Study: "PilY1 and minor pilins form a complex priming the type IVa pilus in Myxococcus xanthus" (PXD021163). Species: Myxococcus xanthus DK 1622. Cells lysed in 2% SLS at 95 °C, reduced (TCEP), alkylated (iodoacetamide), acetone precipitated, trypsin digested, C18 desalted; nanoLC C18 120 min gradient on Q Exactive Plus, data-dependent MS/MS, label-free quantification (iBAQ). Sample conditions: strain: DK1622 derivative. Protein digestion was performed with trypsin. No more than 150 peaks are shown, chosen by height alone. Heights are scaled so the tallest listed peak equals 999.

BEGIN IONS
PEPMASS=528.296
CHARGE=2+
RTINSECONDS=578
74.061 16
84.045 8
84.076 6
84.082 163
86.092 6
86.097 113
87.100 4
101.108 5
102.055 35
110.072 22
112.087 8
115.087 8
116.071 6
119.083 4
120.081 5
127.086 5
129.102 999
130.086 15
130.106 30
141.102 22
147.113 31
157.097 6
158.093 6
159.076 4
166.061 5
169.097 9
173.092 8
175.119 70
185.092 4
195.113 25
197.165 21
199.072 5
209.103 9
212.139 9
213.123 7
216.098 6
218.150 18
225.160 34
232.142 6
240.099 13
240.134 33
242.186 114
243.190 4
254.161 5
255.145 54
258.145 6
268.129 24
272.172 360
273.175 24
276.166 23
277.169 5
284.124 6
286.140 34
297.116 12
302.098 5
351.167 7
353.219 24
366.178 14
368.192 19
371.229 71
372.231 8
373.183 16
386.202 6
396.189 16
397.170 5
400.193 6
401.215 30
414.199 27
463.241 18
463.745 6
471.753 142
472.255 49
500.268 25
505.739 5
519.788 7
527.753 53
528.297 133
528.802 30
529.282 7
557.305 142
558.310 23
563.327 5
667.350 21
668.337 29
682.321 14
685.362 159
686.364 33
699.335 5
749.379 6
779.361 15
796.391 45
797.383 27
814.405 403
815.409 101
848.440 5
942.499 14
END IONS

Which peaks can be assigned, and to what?
y(1): 175.119
y(2): 272.172
y(3): 401.215
y(5): 557.305
y(6): 685.362
y(7): 814.405
y(8): 942.499
y(8)^2+: 471.753
b(2): 242.186
b(3): 371.229
y(1)-NH3: 158.093
y(2)-H2O: 254.161
y(2)-NH3: 255.145
y(6)-H2O: 667.350
y(6)-NH3: 668.337
y(7)-H2O: 796.391
y(7)-NH3: 797.383
y(8)-NH3^2+: 463.241
b(2)-NH3: 225.160
b(3)-H2O: 353.219
precursor-NH3^2+: 519.788
precursor^2+: 528.297
internal-GV-CO: 129.102
internal-GV: 157.097
internal-KE-H2O: 240.134
internal-KE: 258.145
internal-GVE-H2O: 268.129
internal-GVE: 286.140
internal-KEQ-H2O: 368.192
internal-KEQ: 386.202
internal-EQGV: 414.199
immonium E-H2O: 84.045
immonium K-NH3: 84.082
immonium L/I: 86.097
immonium K: 101.108
immonium E: 102.055
immonium R-NH3: 112.087
immonium L/I isotope: 87.100
internal-GV-CO isotope: 130.106
b(2) isotope: 243.190
y(2) isotope: 273.175
b(3) isotope: 372.231
y(8)-NH3^2+ isotope: 463.745
y(8)^2+ isotope: 472.255
precursor^2+ isotope: 528.802
y(5) isotope: 558.310
y(6) isotope: 686.364
y(7) isotope: 815.409

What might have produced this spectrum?
LKEQGVEPR
Match confidence: high
Other candidates: nothing close

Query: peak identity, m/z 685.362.
You are looking at y(6) at m/z 685.362, which corresponds to the last 6 residues (QGVEPR), charge 1+.

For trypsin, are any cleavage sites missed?
Yes, 1; the enzyme did not cut after K2.